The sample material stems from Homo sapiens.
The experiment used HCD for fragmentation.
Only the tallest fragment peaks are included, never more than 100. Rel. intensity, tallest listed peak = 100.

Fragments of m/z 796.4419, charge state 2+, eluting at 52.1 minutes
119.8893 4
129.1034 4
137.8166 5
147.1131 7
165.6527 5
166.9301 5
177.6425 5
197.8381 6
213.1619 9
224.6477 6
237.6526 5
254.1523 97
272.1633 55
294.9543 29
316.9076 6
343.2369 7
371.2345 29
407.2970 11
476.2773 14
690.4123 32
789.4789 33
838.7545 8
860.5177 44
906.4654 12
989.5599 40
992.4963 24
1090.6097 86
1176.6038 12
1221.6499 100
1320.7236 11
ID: GTLVMTEAVTLTEVK
ID confidence: firm
Modifications: none; Chemical formula: C69H122N16O24S; Mass error: +9.7 ppm; Intensity explained: 80%; Taxon: Homo sapiens; Stretches of unproven order: G1-L3, T10-L11, T12-V14
Assigned peaks:
| m/z | ion |
|---|---|
| 147.1131 | y1 |
| 476.2773 | y4 |
| 690.4123 | y6 |
| 789.4789 | y7 |
| 860.5177 | y8 |
| 989.5599 | y9 |
| 1090.6097 | y10 |
| 1221.6499 | y11 |
| 1320.7236 | y12 |
| 272.1633 | b3 |
| 371.2345 | b4 |
| 129.1034 | y1-H2O |
| 254.1523 | b3-H2O |
| 343.2369 | a4 |
| 213.1619 | internal-LV |